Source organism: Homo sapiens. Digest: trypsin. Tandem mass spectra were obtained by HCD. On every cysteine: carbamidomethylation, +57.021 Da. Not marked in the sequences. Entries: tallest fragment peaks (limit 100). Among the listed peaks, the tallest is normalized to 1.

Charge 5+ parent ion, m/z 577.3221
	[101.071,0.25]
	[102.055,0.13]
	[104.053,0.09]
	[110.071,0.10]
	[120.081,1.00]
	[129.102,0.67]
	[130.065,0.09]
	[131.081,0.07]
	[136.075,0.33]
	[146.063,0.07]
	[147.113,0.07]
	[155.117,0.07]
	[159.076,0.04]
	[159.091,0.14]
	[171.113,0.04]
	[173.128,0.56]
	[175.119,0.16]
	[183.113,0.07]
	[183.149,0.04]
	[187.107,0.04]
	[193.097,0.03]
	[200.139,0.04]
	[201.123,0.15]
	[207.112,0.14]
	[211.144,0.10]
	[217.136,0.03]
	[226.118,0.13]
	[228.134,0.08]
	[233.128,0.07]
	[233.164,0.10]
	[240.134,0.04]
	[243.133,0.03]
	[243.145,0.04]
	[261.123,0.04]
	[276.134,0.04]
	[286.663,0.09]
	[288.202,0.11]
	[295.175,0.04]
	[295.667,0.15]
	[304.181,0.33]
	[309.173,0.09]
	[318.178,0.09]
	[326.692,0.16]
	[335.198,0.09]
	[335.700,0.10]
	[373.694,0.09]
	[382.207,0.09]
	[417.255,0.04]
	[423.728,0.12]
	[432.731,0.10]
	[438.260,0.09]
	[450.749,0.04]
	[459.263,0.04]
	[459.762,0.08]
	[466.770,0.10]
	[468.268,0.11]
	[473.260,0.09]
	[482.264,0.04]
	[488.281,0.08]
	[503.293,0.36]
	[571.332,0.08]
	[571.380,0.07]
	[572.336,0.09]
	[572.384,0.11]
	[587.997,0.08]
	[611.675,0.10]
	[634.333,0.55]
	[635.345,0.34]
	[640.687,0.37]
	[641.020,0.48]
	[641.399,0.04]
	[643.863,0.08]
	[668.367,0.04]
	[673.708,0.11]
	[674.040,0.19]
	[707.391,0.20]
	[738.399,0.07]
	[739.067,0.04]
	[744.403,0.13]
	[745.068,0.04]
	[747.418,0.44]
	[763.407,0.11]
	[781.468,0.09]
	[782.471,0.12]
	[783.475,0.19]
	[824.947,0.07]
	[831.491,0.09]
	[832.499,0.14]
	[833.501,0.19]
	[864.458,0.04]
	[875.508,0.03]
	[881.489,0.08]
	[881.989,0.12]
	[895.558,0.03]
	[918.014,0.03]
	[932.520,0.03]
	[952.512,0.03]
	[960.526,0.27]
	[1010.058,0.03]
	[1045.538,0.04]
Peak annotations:
- immonium Q, 101.071
- immonium E, 102.055
- immonium M, 104.053
- immonium F, 120.081
- b2++, 129.102
- int. SA-CO, 131.081
- int. SA, 159.076
- int. TV-CO, 173.128
- y1, 175.119
- int. TV-H2O, 183.113
- int. VS, 187.107
- int. NL-CO, 200.139
- int. TV, 201.123
- int. NL, 228.134
- y4-H2O++, 243.145
- int. FQ, 276.134
- y2, 288.202
- b6-H2O++, 309.173
- b6++, 318.178
- b7-NH3++, 373.694
- b7++, 382.207
- b8-H2O++, 423.728
- b8++, 432.731
- y7++, 438.260
- b9-H2O++, 473.260
- b9++, 482.264
- b5, 488.281
- y4, 503.293
- y14+++, 587.997
- y15+++, 611.675
- y5, 634.333
- b6, 635.345
- y16+++, 640.687
- y16+++ isotope, 641.020
- y17+++, 673.708
- y17+++ isotope, 674.040
- y18+++, 707.391
- y6, 747.418
- b7, 763.407
- y13++, 824.947
- b8, 864.458
- y7, 875.508
- y14++, 881.489
- y14++ isotope, 881.989
- y16++, 960.526
- y17++, 1010.058
Rank 1: KKGSSFQTVSALFRENLNKLMTNLR - 99%
PTMs: none
Formula: C126H212N38O37S
Theoretical neutral mass: 2881.5596 Da
Precursor mass error: +5.0 ppm
Matched intensity: 64%
Stretches of unproven order: G3-S5, F13-N18, T22-N23